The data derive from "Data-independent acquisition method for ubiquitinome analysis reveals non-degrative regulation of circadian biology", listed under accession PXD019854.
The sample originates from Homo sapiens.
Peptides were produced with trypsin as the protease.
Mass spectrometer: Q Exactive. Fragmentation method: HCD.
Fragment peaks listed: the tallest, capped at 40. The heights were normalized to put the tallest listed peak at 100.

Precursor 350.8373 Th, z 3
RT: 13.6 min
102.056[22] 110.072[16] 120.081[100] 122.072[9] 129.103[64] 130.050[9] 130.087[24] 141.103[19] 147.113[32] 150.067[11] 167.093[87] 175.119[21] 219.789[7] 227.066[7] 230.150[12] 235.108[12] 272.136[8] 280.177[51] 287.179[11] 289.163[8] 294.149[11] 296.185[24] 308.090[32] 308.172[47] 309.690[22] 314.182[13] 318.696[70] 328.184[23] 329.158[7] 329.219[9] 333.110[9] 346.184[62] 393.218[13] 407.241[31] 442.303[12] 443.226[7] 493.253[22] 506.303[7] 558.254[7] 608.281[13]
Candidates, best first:
- K[GG]AEDFGNR (99%)
PTMs: a diglycine remnant of ubiquitin on K1 | Formula: C43H67N15O16 | Error: +1.0 ppm | Cleavages seen: 6 of 7 | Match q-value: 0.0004 | Protein match: Endoplasmic reticulum mannosyl-oligosaccharide 1,2-alpha-mannosidase (MAN1B1, Q9UKM7) | Protein's organism: Homo sapiens | Neutral mass: 1049.490 Da | Order taken from the database: K1-A2
Peak identities: 102.056 = imm(E), 120.081 = imm(F), 175.119 = y1, 272.136 = y2-NH3, 289.163 = y2, 314.182 = b2, 329.158 = y3-NH3, 346.184 = y3, 443.226 = b3, 493.253 = y4, 558.254 = b4, 608.281 = y5